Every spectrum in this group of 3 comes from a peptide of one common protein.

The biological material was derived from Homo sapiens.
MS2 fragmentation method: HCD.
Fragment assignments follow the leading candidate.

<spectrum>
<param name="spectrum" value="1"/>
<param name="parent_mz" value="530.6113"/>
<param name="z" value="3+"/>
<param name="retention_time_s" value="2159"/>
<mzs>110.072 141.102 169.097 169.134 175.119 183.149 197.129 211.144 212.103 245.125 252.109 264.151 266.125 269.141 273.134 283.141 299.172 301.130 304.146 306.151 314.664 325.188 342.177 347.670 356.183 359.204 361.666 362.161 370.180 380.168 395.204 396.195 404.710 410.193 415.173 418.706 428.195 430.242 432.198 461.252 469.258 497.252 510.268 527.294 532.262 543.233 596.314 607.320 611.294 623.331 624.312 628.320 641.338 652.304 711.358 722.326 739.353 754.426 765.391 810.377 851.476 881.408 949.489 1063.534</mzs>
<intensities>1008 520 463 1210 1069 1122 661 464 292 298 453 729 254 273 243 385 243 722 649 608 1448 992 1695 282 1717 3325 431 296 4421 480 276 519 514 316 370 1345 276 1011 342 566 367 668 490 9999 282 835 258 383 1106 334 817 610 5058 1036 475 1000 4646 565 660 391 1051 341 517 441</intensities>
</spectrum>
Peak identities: 175.119 -> y1+ +R, 359.204 -> y3+ +PS, 430.242 -> y4+ +A, 527.294 -> y5+ +P, 264.151 -> y5++, 641.338 -> y6+ +N, 754.426 -> y7+ +L, 851.476 -> y8+ +P, 197.129 -> b2+ +PV, 497.252 -> b4+ +YH, 611.294 -> b5+ +N, 306.151 -> b5++, 739.353 -> b6+ +Q, 370.180 -> b6++, 418.706 -> b7++ +P, 949.489 -> b8+ +L, 1063.534 -> b9+ +N, 245.125 -> y2-NH3+, 510.268 -> y5-NH3+, 623.331 -> y6-H2O+, 624.312 -> y6-NH3+, 722.326 -> b6-NH3+, 361.666 -> b6-NH3++, 410.193 -> b7-NH3++, 169.134 -> a2+, 469.258 -> a4+, 711.358 -> a6+, 141.102 -> internal-PA-CO, 169.097 -> internal-PA, 183.149 -> internal-PL-CO, 211.144 -> internal-PL, 212.103 -> internal-NP, 252.109 -> internal-HN, 273.134 -> internal-YH-CO, 283.141 -> internal-NPA, 301.130 -> internal-YH, 325.188 -> internal-PLN, 380.168 -> internal-HNQ, 415.173 -> internal-YHN, 543.233 -> internal-YHNQ, 110.072 -> H immonium
Peptide: PVYHNQPLNPAPSR, 99%

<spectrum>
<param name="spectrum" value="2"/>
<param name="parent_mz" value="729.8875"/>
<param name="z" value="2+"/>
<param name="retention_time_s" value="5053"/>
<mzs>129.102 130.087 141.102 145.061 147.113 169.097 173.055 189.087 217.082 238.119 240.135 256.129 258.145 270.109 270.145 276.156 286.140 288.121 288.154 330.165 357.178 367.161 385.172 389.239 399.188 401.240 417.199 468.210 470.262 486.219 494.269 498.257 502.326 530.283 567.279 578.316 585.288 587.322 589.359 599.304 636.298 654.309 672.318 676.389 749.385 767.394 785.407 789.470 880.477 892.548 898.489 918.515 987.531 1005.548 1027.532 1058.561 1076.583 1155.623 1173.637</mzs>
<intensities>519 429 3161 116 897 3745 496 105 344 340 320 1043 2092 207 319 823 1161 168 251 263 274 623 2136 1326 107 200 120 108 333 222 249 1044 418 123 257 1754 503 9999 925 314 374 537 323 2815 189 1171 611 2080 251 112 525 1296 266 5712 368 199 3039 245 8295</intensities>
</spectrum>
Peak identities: 147.113 -> y1+ +K, 276.156 -> y2+ +E, 389.239 -> y3+ +L, 502.326 -> y4+ +I, 589.359 -> y5+ +S, 676.389 -> y6+ +S, 789.470 -> y7+ +I, 918.515 -> y8+ +E, 1005.548 -> y9+ +S, 1076.583 -> y10+ +A, 1173.637 -> y11+ +P, 587.322 -> y11++, 173.055 -> b2+ +DG, 286.140 -> b3+ +I, 129.102 -> y1-H2O+, 130.087 -> y1-NH3+, 987.531 -> y9-H2O+, 494.269 -> y9-H2O++, 530.283 -> y10-NH3++, 1155.623 -> y11-H2O+, 578.316 -> y11-H2O++, 145.061 -> a2+, 258.145 -> a3+, 141.102 -> internal-PA-CO, 169.097 -> internal-PA, 189.087 -> internal-SE-CO, 217.082 -> internal-SE, 238.119 -> internal-PAS-H2O, 256.129 -> internal-PAS, 270.109 -> internal-ASE-H2O, 270.145 -> internal-ISS-H2O, 288.121 -> internal-ASE, 288.154 -> internal-ISS, 330.165 -> internal-SEI, 385.172 -> internal-PASE, 401.240 -> internal-ISSI, 417.199 -> internal-SEIS, 498.257 -> internal-PASEI, 585.288 -> internal-PASEIS
Peptide: DGIPASEISSILEK, 99%

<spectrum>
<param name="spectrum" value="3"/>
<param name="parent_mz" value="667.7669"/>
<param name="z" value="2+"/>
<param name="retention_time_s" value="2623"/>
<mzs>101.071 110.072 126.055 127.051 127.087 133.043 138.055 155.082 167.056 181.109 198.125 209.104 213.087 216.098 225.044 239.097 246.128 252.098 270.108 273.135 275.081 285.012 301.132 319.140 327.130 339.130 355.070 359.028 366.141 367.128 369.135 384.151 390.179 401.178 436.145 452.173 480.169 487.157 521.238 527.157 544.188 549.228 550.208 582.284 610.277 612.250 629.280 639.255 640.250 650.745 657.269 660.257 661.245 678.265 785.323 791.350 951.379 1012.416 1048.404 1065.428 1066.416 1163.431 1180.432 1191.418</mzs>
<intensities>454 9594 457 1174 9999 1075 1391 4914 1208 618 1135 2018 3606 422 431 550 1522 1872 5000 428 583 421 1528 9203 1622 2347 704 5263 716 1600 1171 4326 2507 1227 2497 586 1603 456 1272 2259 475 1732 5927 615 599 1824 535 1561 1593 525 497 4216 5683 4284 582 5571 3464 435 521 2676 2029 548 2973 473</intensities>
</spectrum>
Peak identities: 319.140 -> y2+ +HY, 390.179 -> y3+ +A, 550.208 -> y4+ +C(cam), 678.265 -> y5+ +Q, 791.350 -> y6+ +I, 951.379 -> y7+ +C(cam), 1065.428 -> y8+ +N, 639.255 -> y10++ +PD, 155.082 -> b2+ +GP, 270.108 -> b3+ +D, 384.151 -> b4+ +N, 544.188 -> b5+ +C(cam), 657.269 -> b6+ +I, 785.323 -> b7+ +Q, 301.132 -> y2-H2O+, 661.245 -> y5-NH3+, 1048.404 -> y8-NH3+, 1163.431 -> y9-NH3+, 252.098 -> b3-H2O+, 366.141 -> b4-H2O+, 367.128 -> b4-NH3+, 527.157 -> b5-NH3+, 127.087 -> a2+, 181.109 -> internal-AH-CO, 209.104 -> internal-AH, 213.087 -> internal-PD, 275.081 -> internal-NC(cam), 327.130 -> internal-PDN, 369.135 -> internal-C(cam)AH, 487.157 -> internal-PDNC(cam), 101.071 -> Q immonium, 110.072 -> H immonium, 133.043 -> C(cam) immonium
Peptide: GPDNC(cam)IQC(cam)AHY, 99%

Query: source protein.
Epidermal growth factor receptor (EGFR, P00533).

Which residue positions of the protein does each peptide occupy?
GPDNCIQCAHY (575-585), DGIPASEISSILEK (916-929), PVYHNQPLNPAPSR (1108-1121).

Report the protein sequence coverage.
39 of 1210 residues covered (3%).